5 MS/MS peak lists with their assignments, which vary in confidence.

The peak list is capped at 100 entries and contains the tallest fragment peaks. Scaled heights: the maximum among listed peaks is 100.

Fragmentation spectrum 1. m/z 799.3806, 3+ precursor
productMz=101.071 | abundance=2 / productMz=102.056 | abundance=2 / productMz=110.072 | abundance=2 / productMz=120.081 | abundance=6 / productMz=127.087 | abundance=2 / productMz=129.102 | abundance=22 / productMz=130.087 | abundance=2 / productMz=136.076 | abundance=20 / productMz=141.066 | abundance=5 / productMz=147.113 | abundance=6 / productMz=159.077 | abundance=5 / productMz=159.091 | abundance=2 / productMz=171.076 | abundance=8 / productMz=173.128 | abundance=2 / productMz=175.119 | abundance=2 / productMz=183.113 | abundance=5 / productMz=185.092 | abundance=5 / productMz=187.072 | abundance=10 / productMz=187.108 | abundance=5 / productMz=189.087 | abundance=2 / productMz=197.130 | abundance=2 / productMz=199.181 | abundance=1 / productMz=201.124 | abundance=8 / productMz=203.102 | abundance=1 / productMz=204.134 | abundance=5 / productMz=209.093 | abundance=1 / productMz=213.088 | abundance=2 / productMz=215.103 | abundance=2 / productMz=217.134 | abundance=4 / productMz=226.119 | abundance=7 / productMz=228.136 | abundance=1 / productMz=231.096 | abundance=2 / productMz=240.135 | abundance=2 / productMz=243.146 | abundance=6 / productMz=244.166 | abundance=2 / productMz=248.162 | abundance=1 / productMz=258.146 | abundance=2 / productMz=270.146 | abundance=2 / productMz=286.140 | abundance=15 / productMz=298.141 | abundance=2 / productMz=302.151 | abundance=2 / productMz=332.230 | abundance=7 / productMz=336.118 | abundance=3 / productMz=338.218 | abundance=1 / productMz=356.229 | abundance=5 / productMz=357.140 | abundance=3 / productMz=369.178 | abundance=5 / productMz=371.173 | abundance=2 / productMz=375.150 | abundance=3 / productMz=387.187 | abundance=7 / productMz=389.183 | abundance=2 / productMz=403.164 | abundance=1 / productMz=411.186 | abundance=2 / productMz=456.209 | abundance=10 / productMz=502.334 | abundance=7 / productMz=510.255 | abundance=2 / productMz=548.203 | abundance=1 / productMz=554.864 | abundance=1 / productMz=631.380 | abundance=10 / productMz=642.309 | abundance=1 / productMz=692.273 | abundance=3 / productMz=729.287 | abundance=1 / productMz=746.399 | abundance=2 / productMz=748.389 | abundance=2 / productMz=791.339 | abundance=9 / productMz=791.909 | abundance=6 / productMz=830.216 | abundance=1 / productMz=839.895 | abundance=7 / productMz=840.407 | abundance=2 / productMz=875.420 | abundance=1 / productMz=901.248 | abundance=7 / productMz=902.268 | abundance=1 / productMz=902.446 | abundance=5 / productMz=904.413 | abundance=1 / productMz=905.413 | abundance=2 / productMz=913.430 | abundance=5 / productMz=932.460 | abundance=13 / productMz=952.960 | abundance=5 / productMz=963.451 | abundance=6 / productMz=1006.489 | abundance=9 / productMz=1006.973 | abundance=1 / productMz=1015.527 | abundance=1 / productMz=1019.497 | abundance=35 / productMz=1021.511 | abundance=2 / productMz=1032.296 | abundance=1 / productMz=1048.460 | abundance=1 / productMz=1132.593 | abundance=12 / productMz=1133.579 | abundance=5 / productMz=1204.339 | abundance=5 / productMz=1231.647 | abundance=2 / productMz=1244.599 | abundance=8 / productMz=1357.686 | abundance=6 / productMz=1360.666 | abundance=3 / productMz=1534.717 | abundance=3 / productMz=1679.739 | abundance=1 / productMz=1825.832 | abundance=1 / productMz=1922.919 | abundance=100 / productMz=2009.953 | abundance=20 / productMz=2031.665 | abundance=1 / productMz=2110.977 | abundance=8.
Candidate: ADVTSPFGSC[Carbamidomethyl]E[Methyl]VISGEDEGLKGK (0.90)
Source protein: Amino acid transporter 10, putative (Tb04.3I12.30, Q583G7) | Order not fixed by the main ion series: A1-D2, G8-S9, C10-E11, G15-E16, G19-L20
Annotation: 102.056 -> imm E | 120.081 -> imm F | 129.102 -> y1-H2O | 130.087 -> y1-NH3 | 147.113 -> y1 | 159.077 -> a2 | 171.076 -> int(TS-H2O) | 173.128 -> int(VT-CO) | 183.113 -> int(VT-H2O) | 185.092 -> int(SP) | 187.072 -> b2 | 187.108 -> y2-NH3 | 189.087 -> int(TS) | 201.124 -> int(VT) | 204.134 -> y2 | 215.103 -> int(DV) | 258.146 -> a3 | 286.140 -> b3 | 302.151 -> int(PFG) | 332.230 -> y3 | 356.229 -> int(GLKG) | 369.178 -> b4-H2O | 387.187 -> b4 | 389.183 -> int(SPFG) | 403.164 -> int(C[Carbamidomethyl]E[Methyl]V) | 456.209 -> b5-H2O | 502.334 -> y5 | 510.255 -> y10^2 | 631.380 -> y6 | 692.273 -> int(PFGSC[Carbamidomethyl]E[Methyl]) | 746.399 -> y7 | 839.895 -> y16^2 | 904.413 -> y17-H2O^2 | 913.430 -> y17^2 | 932.460 -> y9 | 952.960 -> y18-H2O^2 | 1019.497 -> y10 | 1132.593 -> y11 | 1231.647 -> y12 | 1357.686 -> y13-NH3 | 1534.717 -> y14 | 1825.832 -> y17 | 1922.919 -> y18 | 2009.953 -> y19 | 2110.977 -> y20

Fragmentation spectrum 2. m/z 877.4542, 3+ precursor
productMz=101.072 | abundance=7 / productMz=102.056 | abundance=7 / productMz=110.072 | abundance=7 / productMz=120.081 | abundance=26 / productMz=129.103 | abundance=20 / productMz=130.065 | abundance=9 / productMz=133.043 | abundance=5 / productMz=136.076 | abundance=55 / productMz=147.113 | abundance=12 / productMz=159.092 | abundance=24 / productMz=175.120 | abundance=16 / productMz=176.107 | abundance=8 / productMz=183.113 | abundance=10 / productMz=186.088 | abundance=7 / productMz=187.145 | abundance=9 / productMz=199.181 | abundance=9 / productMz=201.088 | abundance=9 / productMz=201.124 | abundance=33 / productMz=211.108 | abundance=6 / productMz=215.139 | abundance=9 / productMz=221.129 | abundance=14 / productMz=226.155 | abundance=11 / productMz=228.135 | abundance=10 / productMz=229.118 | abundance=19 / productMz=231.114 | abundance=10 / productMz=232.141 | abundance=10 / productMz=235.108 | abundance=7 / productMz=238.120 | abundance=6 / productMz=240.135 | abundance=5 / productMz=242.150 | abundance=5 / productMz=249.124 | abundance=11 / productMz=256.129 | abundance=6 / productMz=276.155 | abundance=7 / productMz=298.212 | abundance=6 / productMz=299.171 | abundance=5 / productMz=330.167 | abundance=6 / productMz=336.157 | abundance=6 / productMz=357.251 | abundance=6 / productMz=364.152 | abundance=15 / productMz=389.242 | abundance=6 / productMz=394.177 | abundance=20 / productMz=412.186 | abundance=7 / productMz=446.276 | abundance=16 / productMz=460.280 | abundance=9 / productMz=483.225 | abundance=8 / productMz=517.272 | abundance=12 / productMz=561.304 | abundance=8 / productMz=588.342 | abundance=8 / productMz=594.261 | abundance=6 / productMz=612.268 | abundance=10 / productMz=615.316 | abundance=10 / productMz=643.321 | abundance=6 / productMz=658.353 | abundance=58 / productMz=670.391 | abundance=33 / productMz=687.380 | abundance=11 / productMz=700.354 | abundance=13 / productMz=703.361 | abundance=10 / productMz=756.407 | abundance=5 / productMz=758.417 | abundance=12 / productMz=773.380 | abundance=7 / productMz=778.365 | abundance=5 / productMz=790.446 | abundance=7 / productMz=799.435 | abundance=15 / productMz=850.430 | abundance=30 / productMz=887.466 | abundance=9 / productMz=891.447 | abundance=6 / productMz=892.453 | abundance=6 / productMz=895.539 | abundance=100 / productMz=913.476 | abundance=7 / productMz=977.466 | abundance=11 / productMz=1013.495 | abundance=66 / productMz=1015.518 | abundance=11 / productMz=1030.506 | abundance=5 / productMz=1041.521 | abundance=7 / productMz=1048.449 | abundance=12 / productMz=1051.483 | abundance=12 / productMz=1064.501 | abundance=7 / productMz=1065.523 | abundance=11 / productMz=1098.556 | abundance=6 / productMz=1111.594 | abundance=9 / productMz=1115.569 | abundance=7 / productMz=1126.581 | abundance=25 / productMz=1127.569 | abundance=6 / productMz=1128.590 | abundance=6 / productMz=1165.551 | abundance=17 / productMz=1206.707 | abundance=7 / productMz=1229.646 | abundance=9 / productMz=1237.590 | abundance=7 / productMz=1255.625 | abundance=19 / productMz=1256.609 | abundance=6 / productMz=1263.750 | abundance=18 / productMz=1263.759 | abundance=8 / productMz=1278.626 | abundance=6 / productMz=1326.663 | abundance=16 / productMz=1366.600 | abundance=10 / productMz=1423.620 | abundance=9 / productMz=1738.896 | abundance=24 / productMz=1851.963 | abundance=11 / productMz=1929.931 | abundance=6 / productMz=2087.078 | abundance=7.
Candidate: ERITDYLC[Carbamidomethyl]WEGPTIPKPVLEGR picked at isotope +1 (0.99)
Order not fixed by the main ion series: E1-T4, P12-I14, P15-K16, P17-E20
Annotation: 102.056 -> a1 | 133.043 -> imm C(cam) | 136.076 -> imm Y | 159.092 -> imm W | 175.120 -> y1 | 232.141 -> y2 | 238.120 -> int(GPT-H2O) | 256.129 -> int(GPT) | 330.167 -> int(ITD) | 615.316 -> b5 | 670.391 -> y6 | 778.365 -> b6 | 891.447 -> b7 | 892.453 -> b7 iso1 | 895.539 -> y8 | 1051.483 -> b8 | 1065.523 -> y18^2 | 1126.581 -> b19-NH3^2 | 1206.707 -> y11 | 1237.590 -> b9 | 1263.750 -> y12 | 1366.600 -> b10 | 1423.620 -> b11 | 1738.896 -> y15 | 1851.963 -> y16

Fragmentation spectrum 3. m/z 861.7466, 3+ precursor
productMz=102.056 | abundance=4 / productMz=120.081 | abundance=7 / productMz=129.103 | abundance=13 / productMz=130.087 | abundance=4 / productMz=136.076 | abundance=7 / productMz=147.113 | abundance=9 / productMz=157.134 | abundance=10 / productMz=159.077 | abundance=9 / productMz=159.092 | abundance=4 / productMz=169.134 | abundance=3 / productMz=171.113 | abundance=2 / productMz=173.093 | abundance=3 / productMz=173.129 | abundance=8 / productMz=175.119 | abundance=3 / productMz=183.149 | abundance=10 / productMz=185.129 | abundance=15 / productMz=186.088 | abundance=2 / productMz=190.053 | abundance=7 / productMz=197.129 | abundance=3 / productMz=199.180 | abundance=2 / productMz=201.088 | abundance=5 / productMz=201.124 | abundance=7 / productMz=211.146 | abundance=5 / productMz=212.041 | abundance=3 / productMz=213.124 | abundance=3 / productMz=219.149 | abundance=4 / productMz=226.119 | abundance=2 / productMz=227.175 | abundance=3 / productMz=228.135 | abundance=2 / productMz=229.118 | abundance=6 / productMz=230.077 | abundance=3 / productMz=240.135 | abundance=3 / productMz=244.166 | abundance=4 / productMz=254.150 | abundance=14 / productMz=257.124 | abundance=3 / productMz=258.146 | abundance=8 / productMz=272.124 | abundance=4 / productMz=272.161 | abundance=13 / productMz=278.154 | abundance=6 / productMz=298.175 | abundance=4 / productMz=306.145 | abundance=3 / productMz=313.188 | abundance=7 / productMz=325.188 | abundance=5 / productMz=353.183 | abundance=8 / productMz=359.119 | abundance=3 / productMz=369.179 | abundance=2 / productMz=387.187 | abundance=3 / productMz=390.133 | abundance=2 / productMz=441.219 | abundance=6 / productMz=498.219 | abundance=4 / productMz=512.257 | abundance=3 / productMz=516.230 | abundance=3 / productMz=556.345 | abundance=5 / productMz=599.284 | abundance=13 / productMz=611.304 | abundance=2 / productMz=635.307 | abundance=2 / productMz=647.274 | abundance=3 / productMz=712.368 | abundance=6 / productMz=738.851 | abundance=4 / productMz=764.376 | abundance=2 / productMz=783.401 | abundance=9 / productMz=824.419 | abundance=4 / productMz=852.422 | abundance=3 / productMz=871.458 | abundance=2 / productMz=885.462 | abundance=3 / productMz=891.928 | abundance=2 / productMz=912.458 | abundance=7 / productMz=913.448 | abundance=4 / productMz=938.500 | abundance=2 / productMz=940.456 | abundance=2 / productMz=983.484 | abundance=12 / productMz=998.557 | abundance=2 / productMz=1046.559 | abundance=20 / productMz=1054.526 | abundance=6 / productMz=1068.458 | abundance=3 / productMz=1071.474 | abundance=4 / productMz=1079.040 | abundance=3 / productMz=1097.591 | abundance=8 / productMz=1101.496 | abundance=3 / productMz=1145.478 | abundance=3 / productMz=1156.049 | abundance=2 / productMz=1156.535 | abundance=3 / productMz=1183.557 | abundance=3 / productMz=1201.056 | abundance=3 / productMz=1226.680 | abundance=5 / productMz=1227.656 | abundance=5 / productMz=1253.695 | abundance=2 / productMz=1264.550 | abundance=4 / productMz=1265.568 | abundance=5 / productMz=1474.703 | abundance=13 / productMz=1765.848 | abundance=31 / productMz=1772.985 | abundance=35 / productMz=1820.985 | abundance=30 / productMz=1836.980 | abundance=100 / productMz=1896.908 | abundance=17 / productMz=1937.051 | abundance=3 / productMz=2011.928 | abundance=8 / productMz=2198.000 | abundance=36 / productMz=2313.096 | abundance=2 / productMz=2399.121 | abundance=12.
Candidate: LASIGEDN[Deamidated]REVGSAEAAEALSAYMK (0.45); alternatively LASIGEDNREVGSAEAAEALSAYMK picked at isotope +1 (0.40)
Source protein: Soluble N-ethylmaleimide sensitive factor (NSF) attachment protein, putative (TB927.1.3110, Q4GYR2)
Annotation under the best match: 102.056 -> imm E | 129.103 -> y1-H2O | 130.087 -> y1-NH3 | 136.076 -> imm Y | 147.113 -> y1 | 157.134 -> a2 | 185.129 -> b2 | 240.135 -> int(SIG-H2O) | 244.166 -> a3 | 254.150 -> b3-H2O | 258.146 -> int(SIG) | 272.124 -> int(AEA) | 272.161 -> b3 | 278.154 -> y2 | 387.187 -> int(SIGE) | 441.219 -> y3 | 512.257 -> y4 | 599.284 -> y5 | 712.368 -> y6 | 783.401 -> y7 | 891.928 -> y17^2 | 912.458 -> y8 | 940.456 -> b9-NH3 | 983.484 -> y9 | 1054.526 -> y10 | 1071.474 -> y20^2 | 1156.535 -> y22^2 | 1183.557 -> y11 | 1765.848 -> y17-NH3 | 2399.121 -> y23

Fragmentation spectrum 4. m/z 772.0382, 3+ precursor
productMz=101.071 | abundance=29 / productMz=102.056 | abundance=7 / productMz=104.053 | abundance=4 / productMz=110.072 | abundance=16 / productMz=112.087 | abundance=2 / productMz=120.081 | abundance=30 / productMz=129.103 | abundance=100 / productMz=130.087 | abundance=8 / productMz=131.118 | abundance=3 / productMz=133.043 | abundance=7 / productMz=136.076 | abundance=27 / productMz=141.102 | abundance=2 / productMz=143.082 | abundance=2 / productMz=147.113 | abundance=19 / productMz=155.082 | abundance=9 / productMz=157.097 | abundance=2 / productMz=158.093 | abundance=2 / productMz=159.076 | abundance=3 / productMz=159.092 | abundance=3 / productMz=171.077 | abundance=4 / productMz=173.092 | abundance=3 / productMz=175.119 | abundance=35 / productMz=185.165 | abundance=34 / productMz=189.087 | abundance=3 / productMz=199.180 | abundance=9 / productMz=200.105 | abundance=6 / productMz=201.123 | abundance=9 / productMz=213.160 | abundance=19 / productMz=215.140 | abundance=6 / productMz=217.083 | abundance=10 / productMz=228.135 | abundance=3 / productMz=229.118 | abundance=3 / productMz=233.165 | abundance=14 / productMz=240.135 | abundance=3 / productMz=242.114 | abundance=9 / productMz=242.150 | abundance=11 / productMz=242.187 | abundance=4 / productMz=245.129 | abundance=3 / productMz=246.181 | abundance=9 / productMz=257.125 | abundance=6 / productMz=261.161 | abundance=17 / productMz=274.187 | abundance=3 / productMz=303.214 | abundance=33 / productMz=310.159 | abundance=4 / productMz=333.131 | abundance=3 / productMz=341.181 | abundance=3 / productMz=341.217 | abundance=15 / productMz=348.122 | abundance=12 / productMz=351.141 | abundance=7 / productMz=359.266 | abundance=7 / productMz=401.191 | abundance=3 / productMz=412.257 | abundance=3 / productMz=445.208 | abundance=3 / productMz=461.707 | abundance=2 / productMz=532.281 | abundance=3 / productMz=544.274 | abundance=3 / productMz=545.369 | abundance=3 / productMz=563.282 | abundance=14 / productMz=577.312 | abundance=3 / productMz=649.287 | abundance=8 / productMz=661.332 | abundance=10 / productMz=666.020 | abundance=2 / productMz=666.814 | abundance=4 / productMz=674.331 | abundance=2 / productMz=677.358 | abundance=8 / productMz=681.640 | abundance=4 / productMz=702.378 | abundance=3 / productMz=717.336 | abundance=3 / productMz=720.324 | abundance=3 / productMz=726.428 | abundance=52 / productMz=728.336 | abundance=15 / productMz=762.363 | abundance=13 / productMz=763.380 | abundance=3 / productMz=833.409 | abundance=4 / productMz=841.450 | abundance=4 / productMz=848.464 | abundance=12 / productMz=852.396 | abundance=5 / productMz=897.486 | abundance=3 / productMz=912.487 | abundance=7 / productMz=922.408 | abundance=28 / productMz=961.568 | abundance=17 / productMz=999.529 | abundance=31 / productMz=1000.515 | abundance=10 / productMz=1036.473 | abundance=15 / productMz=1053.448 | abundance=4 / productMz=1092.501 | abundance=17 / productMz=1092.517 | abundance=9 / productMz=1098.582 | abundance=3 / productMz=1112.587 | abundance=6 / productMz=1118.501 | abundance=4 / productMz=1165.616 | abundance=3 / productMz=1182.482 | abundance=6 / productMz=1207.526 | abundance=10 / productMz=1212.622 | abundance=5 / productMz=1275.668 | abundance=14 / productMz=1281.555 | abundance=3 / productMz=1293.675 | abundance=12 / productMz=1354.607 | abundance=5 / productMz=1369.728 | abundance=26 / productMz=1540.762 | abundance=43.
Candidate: IKSEMLQQFDGLC[Carbamidomethyl]TENDKR picked at isotope +2 (0.65); alternatively IKSEMLQ[Deamidated]QFDGLC[Carbamidomethyl]TENDKR picked at isotope +1 (0.15); alternatively IKSEMLQQ[Deamidated]FDGLC[Carbamidomethyl]TENDKR picked at isotope +1 (0.15)
Source protein: Katanin p60 ATPase-containing subunit A1 (KATNA1, Q38CB9)
Annotation under the best match: 101.071 -> imm Q | 102.056 -> imm E | 104.053 -> imm M | 112.087 -> imm R-NH3 | 120.081 -> imm F | 133.043 -> imm C(cam) | 158.093 -> y1-NH3 | 175.119 -> y1 | 242.187 -> b2 | 303.214 -> y2 | 461.707 -> y7^2 | 532.281 -> y4 | 544.274 -> b9-H2O^2 | 661.332 -> y5 | 702.378 -> b6 | 762.363 -> y6 | 922.408 -> y7 | 1092.517 -> y9 | 1207.526 -> y10 | 1354.607 -> y11

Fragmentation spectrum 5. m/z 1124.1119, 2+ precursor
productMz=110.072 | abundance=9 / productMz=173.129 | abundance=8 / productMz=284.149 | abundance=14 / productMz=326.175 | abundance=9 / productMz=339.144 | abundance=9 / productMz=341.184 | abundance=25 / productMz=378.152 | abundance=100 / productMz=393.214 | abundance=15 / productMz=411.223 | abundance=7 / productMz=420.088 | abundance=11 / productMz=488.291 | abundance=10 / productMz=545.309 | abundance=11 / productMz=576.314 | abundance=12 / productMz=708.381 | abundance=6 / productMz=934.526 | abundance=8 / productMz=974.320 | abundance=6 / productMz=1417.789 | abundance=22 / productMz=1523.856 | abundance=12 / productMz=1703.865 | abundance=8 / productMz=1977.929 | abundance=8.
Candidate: GITSIQDNPSSLVILYGPLMK picked at isotope +1 (0.90)
Source protein: Endosomal trafficking protein RME-8, putative (Tb06.2N9.230, Q584Z0) | Order not fixed by the main ion series: G1-N8, P9-V13, P18-K21
Annotation: 341.184 -> b4-H2O | 488.291 -> y4 | 545.309 -> y5 | 708.381 -> y6 | 934.526 -> y8 | 1417.789 -> y13

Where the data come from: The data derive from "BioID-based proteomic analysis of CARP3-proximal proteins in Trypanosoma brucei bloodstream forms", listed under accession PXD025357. organism=Trypanosoma brucei. Protein cleavage by trypsin. Mass spectrometer used: Q Exactive. Peaks come from MaxQuant's processed lists, in which most multiply charged fragments are given as 1+.